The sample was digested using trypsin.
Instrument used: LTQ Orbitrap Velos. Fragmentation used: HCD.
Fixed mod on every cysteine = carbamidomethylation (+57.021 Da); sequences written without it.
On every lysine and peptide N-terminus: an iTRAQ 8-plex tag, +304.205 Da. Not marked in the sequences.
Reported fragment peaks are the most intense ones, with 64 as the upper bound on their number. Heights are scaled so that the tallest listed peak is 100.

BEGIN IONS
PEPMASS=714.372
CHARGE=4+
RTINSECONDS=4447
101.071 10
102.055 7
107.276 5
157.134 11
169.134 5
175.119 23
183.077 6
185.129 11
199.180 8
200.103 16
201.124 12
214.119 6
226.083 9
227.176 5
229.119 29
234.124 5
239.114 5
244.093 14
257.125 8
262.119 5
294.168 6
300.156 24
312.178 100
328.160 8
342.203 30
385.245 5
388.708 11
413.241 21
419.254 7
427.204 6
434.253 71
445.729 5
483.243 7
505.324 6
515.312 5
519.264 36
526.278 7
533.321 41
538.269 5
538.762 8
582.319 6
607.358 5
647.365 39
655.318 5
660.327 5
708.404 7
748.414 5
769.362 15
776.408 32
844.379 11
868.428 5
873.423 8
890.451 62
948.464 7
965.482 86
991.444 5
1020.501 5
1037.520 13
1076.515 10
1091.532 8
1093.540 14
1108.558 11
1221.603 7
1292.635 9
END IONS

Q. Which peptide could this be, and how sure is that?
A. EVNENFAIDLIAQQPVNEVDHR 0.99

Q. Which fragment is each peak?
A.
* 101.071 = imm(Q)
* 102.055 = imm(E)
* 157.134 = int AI-CO
* 175.119 = y1
* 185.129 = int AI
* 199.180 = int LI-CO
* 200.103 = int AQ
* 201.124 = int ID-CO
* 214.119 = int VN
* 226.083 = int NE-H2O
* 227.176 = int LI
* 229.119 = int ID
* 234.124 = int NF-CO
* 244.093 = int NE
* 257.125 = y6³⁺
* 262.119 = int NF
* 294.168 = y2-H2O
* 300.156 = int AID
* 312.178 = y2
* 328.160 = y5²⁺
* 342.203 = int IDL
* 413.241 = int AIDL
* 427.204 = y3
* 434.253 = b1
* 483.243 = y8²⁺
* 505.324 = a2
* 515.312 = b2-H2O
* 526.278 = y4
* 533.321 = b2
* 538.269 = y9-H2O²⁺
* 538.762 = y9-NH3²⁺
* 647.365 = b3
* 655.318 = y5
* 748.414 = a4
* 769.362 = y6
* 776.408 = b4
* 868.428 = y7
* 873.423 = b5-NH3
* 890.451 = b5
* 948.464 = y8-NH3
* 965.482 = y8
* 1020.501 = b6-NH3
* 1037.520 = b6
* 1076.515 = y9-NH3
* 1091.532 = b7-NH3
* 1093.540 = y9
* 1108.558 = b7
* 1292.635 = y11
Probably co-isolated: NYM(ox)DFLDSQTATFIR (3+), giving b2 582.319, y5 607.358, y6 708.404, b4 844.379, b5 991.444